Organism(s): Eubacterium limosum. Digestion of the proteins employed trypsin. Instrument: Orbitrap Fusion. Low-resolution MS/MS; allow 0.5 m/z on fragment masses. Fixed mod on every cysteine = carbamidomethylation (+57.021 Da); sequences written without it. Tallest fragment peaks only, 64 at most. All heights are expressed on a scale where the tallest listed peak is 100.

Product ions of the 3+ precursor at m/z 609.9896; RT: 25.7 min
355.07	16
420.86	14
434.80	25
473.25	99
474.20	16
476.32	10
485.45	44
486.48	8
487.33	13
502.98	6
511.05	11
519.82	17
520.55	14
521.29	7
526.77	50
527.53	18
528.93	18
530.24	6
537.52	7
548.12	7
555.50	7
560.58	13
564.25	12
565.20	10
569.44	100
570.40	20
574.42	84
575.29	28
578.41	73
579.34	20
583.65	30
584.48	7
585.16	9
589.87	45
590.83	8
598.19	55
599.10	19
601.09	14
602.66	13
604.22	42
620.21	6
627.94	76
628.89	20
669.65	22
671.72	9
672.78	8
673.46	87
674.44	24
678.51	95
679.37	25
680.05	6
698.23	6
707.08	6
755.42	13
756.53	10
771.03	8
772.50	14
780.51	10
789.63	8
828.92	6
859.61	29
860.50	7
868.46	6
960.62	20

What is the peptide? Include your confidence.
YSHVMHITSVVTGQLR
Probability: 0.99

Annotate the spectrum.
{"434.80": "b7++", "473.25": "y4+", "474.20": "y4+ iso1", "476.32": "b8-H2O++", "485.45": "b8++", "487.33": "b4+", "519.82": "b9-H2O++", "526.77": "y14+++", "528.93": "b9++", "537.52": "y10++", "569.44": "b10-H2O++", "574.42": "y5+", "575.29": "y5+ iso1", "578.41": "b10++", "604.22": "parent-H2O+++", "627.94": "b11++", "669.65": "b12-H2O++", "671.72": "y12++", "673.46": "y6+", "674.44": "y6+ iso1", "678.51": "b12++", "707.08": "b13++", "755.42": "b6+", "771.03": "b14++", "772.50": "y7+", "789.63": "y14++", "859.61": "y8+", "860.50": "y8+ iso1", "868.46": "b7+", "960.62": "y9+"}

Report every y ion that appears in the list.
y4, y5, y6, y7, y8, y9, y10, y12 and y14.

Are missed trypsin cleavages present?
No site was missed.

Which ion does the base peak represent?
The ion observed at m/z 569.44 is b10-H2O++. It represents the first 10 residues (YSHVMHITSV), charge 2+ after loss of water.

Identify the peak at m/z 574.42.
The identity of the m/z 574.42 peak is y5+: the last 5 residues (TGQLR), charge 1+.